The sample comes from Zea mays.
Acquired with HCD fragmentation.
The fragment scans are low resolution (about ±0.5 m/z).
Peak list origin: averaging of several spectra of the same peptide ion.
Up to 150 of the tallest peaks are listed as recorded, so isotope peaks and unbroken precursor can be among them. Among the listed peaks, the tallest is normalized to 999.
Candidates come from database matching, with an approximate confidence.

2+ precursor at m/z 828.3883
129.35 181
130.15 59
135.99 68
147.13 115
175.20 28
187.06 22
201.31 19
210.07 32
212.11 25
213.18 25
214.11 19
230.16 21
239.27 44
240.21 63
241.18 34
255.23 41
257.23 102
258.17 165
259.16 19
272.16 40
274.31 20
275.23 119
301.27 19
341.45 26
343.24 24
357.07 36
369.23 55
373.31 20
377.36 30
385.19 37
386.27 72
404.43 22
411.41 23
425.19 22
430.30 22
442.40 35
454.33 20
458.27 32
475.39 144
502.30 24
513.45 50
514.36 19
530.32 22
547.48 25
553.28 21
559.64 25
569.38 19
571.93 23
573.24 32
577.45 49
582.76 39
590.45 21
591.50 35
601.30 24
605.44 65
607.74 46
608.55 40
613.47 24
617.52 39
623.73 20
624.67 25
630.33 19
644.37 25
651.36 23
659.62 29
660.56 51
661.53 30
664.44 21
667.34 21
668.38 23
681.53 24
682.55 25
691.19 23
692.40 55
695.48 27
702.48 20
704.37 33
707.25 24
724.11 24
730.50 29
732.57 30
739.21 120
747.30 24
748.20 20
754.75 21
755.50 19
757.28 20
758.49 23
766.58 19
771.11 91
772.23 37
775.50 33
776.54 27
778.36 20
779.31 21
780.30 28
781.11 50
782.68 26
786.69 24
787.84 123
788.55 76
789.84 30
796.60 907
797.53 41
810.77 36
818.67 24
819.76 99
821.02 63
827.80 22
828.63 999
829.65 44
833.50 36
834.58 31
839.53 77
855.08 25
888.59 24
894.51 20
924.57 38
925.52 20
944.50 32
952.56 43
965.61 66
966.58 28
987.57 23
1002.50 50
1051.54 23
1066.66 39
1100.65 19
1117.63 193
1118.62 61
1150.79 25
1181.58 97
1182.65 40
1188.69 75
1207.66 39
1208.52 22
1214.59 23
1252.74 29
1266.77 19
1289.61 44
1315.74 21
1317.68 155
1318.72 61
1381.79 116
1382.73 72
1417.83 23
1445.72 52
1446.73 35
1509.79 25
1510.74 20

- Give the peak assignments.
  - 129.35: y(1)-H2O
- 258.17: y(2)-NH3
- 475.39: y(4)
- 275.23: y(2)
- 1381.79: b(12)
- 147.13: y(1)
- 257.23: y(2)-H2O
- 819.76: p-H2O²⁺
- 1181.58: b(10)
- 771.11: y(13)²⁺
- 839.53: b(7)
- 1382.73: b(12)+i
- 605.44: b(5)
- 692.40: b(6)
- 577.45: a(5)
- 952.56: b(8)
- 255.23: b(2)-NH3
- 272.16: b(2)
- 1182.65: b(10)+i
- 1066.66: b(9)
- 442.40: b(4)
- 704.37: y(6)
- 1252.74: b(11)
- 1509.79: b(13)
- 1214.59: y(10)
- 1051.54: y(9)
- 404.43: y(3)
- 590.45: y(5)
- 664.44: a(6)
- 1510.74: b(13)+i

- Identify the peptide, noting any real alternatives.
  1. DRIGYSM(ox)INDAEQK, secure

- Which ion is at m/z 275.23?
  m/z 275.23 = y(2); the last 2 residues (QK), charge 1+.

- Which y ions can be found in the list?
  y1, y2, y3, y4, y5, y6, y9, y10 and y13.

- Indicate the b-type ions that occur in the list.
  b2, b4, b5, b6, b7, b8, b9, b10, b11, b12 and b13.